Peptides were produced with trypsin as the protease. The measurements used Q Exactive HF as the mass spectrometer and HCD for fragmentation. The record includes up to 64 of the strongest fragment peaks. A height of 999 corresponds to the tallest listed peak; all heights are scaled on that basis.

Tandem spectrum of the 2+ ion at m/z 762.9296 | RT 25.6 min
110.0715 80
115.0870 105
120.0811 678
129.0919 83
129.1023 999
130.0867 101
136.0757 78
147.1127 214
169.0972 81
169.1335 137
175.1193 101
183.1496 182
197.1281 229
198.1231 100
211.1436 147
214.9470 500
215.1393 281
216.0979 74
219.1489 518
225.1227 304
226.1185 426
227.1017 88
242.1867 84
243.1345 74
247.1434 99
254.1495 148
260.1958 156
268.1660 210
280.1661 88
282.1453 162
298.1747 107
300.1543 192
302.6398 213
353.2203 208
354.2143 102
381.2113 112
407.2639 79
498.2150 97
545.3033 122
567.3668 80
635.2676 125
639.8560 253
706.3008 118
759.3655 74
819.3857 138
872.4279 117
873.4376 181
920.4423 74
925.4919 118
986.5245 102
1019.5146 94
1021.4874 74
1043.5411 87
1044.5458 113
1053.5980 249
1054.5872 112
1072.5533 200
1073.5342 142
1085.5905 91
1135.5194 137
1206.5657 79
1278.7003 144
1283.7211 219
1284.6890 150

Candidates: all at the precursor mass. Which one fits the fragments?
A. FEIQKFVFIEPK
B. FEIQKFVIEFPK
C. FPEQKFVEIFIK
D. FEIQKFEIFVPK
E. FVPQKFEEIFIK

Answer: E (FVPQKFEEIFIK). In terms of matched b and y ions, the counts are 1 for A, 1 for B, 3 for C, 1 for D and 8 for E.

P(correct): 0.99
Peak assignments: 147.11 [y1+ +K], 260.20 [y2+ +I], 407.26 [y3+ +F], 925.49 [y7+], 1053.60 [y8+ +K], 1278.70 [y10+ +PQ], 639.86 [y10++], 247.14 [b2+ +FV], 129.10 [y1-H2O+], 130.09 [y1-NH3+], 242.19 [y2-H2O+], 381.21 [y6-NH3++], 219.15 [a2+], 354.21 [int(PQK)], 759.37 [int(PQKFEE)], 120.08 [F immonium]
Another precursor seems to contribute: ELGVPIVM(+15.99)HDYLTGGFTANTTLAHYC(+57.02)R, charge 4, m/z 763.87; its peaks: 175.12 [y1+], 243.13 [b2+], 300.15 [b3+], 498.22 [y3+], 635.27 [y4+], 819.39 [y6+], 920.44 [y7+], 1021.49 [y8+], 1206.57 [y10+]